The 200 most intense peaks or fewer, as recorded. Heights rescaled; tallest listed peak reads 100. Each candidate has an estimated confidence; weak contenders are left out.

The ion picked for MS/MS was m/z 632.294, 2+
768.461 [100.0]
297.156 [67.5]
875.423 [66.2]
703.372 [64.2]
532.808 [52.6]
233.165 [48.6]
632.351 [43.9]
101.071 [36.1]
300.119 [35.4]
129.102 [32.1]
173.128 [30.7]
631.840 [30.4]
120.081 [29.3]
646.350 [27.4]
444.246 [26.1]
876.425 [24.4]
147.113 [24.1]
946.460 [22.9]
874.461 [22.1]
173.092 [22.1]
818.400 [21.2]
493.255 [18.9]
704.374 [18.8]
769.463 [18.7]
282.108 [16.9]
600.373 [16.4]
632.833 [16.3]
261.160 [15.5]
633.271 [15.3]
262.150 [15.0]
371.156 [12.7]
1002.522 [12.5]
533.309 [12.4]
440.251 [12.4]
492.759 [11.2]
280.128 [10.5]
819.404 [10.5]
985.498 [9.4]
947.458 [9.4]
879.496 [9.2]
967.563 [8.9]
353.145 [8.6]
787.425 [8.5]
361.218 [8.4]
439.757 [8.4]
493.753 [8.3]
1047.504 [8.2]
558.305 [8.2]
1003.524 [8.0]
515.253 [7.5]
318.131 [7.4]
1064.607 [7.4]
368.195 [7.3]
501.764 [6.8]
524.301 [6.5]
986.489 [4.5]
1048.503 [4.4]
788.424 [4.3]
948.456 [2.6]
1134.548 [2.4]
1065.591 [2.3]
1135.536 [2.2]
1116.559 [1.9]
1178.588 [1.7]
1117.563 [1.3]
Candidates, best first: {"ESTAGDGPSTVSR": "near certain"}
Monoisotopic mass: 1262.5739 Da | Matched intensity: 30% | Cleavages seen: 9 of 12 | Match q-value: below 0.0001 | Source protein: Ubiquitin-associated protein 2 (Ubap2, Q91VX2) | Residues: 468-480 | Protein's organism: Mus musculus | Order taken from the database: P8-T10, S12-R13
Peaks accounted for:
mz,ion
262.150,y2
300.119,b3-H2O
318.131,b3
361.218,y3
371.156,b4-H2O
515.253,y11-H2O^2+
646.350,y6
703.372,y7
704.374,y7 isotope
818.400,y8
819.404,y8 isotope
875.423,y9
876.425,y9 isotope
946.460,y10
947.458,y10 isotope
948.456,y10 2nd isotope
1047.504,y11
1048.503,y11 isotope
1134.548,y12

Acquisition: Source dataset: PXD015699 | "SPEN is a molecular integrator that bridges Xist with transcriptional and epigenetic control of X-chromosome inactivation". The sample was prepared from Mus musculus. Recorded for this sample: material: nuclear extract; extract: GFP-trap immunoprecipitate. Digest: trypsin. MS/MS on Q Exactive HF-X, fragmentation by HCD.